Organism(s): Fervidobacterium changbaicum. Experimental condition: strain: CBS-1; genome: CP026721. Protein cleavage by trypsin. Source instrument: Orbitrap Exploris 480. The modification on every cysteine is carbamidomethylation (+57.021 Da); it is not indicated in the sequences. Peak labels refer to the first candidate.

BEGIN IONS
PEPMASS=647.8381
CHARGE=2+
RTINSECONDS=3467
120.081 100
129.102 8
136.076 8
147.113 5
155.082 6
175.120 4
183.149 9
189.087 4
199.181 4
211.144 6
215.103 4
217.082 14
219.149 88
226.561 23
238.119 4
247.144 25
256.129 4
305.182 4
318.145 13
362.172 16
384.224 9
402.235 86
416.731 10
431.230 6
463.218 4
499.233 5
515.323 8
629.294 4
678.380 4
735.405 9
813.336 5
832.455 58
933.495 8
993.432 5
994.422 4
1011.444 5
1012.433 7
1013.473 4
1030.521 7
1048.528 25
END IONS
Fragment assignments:
* 120.081 = imm. F
* 219.149 = a2+
* 402.235 = y4+
* 832.455 = y8+
* 247.144 = b2+
* 1048.528 = y10+
* 362.172 = b3+
* 217.082 = internal DT
* 318.145 = internal PGY
* 416.731 = y8++
* 384.224 = y4-H2O+
* 183.149 = internal LP-CO
* 735.405 = y7+
* 515.323 = y5+
* 933.495 = y9+
* 136.076 = imm. Y
* 129.102 = y1-H2O+
* 1030.521 = y10-H2O+
* 211.144 = internal LP
* 431.230 = internal PGYL
* 155.082 = internal PG
* 147.113 = y1+
* 305.182 = y3+
* 463.218 = b4+
* 256.129 = internal TPG
* 189.087 = internal DT-CO
* 215.103 = internal VD
* 678.380 = y6+
* 238.119 = internal TPG-H2O
Leading candidate: FVDTPGYLPGTK
Posterior probability: 0.99
Formula: C61H91N13O18 | Theoretical neutral mass: 1293.6605 Da | Precursor error: +0.9 ppm | Explained intensity: 89% | Cleavages seen: 9 of 11 | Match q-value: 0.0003 | Protein match: Methylmalonyl-CoA carboxyltransferase (CBS1_05640, A0AAE5XBQ1) | Residues: 358-369 | Organism: Fervidobacterium changbaicum | Precursor neutral mass: 1293.662 Da | Termini: one end was not made by the enzyme | Stretches of unproven order: F1-V2, G10-T11